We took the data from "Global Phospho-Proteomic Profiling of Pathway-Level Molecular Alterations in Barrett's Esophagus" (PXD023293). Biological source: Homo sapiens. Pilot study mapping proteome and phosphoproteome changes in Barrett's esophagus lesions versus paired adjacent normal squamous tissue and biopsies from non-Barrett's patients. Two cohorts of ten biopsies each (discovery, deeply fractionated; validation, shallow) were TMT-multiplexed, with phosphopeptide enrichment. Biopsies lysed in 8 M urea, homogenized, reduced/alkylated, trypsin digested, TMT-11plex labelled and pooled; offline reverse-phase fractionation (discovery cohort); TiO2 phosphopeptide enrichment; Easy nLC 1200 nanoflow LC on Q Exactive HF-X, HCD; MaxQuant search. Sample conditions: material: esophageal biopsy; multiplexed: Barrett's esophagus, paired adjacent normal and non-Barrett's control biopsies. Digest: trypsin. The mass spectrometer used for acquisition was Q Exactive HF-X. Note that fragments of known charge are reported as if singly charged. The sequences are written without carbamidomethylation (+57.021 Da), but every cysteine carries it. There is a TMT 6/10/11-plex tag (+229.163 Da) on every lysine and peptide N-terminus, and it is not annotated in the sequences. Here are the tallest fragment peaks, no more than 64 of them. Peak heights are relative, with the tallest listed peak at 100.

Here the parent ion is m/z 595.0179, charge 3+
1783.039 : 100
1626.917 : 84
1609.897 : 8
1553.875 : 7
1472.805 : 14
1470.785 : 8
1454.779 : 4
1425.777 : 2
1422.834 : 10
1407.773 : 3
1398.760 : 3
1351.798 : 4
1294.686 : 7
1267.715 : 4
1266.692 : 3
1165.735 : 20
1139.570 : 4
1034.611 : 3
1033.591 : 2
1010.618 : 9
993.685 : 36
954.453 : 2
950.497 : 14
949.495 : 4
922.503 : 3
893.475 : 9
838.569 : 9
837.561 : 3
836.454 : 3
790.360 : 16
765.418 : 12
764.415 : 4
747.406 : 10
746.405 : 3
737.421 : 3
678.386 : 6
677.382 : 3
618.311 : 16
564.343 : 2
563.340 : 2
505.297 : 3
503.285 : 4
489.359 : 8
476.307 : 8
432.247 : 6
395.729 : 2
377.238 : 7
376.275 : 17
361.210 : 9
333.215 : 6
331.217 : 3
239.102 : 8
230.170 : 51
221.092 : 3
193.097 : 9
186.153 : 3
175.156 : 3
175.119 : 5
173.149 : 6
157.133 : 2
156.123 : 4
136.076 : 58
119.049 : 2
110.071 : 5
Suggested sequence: MGAEGKFDLK, probability 85%; or something else, probability 15%
Modifications: only the fixed ones
Mass error: +0.0 ppm
Intensity explained: 36%
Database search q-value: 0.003
Protein match: E3 ubiquitin-protein ligase HECTD1 (HECTD1, Q9ULT8)
Position in protein: 1324-1333
Species: Homo sapiens
Fragment assignments: y_1 = 376.28; y_2 = 489.36; y_6 = 1165.74; y_9 = 1422.83; b_1 = 361.21; b_4 = 618.31; b_8 = 1294.69; b_9 = 1407.77; a_1 = 333.22; a_8 = 1266.69; parent = 1783.04; intact tag = 230.17